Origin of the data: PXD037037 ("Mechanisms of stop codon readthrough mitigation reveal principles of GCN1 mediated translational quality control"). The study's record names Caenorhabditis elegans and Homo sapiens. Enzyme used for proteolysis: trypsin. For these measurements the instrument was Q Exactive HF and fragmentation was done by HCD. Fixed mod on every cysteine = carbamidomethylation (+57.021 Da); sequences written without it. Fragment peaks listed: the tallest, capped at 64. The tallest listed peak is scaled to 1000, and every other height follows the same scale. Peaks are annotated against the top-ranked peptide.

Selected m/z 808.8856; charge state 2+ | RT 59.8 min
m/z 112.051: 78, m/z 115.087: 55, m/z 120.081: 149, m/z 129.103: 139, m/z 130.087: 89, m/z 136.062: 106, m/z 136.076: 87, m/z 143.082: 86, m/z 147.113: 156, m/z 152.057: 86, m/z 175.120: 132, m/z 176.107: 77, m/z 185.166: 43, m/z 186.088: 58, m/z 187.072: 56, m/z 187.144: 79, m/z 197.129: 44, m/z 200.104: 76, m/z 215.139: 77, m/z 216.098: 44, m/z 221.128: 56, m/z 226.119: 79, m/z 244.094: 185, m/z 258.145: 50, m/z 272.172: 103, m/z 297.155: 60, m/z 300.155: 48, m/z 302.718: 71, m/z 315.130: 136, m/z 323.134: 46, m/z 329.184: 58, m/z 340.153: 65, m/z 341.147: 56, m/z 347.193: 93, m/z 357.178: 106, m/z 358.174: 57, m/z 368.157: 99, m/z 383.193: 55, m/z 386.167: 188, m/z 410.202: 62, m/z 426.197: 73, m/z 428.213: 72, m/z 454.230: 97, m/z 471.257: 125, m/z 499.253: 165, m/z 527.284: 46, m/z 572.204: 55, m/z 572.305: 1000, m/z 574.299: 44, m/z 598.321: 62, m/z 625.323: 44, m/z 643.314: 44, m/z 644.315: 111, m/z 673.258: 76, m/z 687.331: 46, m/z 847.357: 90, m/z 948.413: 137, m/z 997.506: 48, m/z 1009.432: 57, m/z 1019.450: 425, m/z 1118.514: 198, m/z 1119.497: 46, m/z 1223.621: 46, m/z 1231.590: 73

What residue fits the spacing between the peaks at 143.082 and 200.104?
The distance between the peaks is 57.022, which fits the residue mass of glycine (G), 57.021.

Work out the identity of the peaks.
y1 +K 147.113, y3 +AE 347.193, y6 +PGA 572.305, y7 +D 687.331, y8 +C 847.357, y9 +T 948.413, y10 +A 1019.450, y11 +V 1118.514, y12 +L 1231.590, b2 +AA 143.082, b3 +G 200.104, b5 +GE 386.167, b6 +L 499.253, b7 +V 598.321, y1-H2O 129.103, y1-NH3 130.087, y2-H2O 258.145, y3-H2O 329.184, b5-H2O 368.157, a2 115.087, a5 358.174, a6 471.257, int AGG 186.088, int GE 187.072, int PGA 226.119, int GGE 244.094, int PGAA 297.155, int GEL 300.155, int AGGE 315.130, int DPGA 341.147, int GGEL 357.178, int PGAAE 426.197

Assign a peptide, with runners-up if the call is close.
AAGGELVATCDPGAAEK
Assignment confidence: almost certain
Competing matches: none close

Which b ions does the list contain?
b2, b3, b5, b6 and b7.

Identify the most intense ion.
At m/z 572.305 the ion is y6, which denotes the last 6 residues (PGAAEK), charge 1+.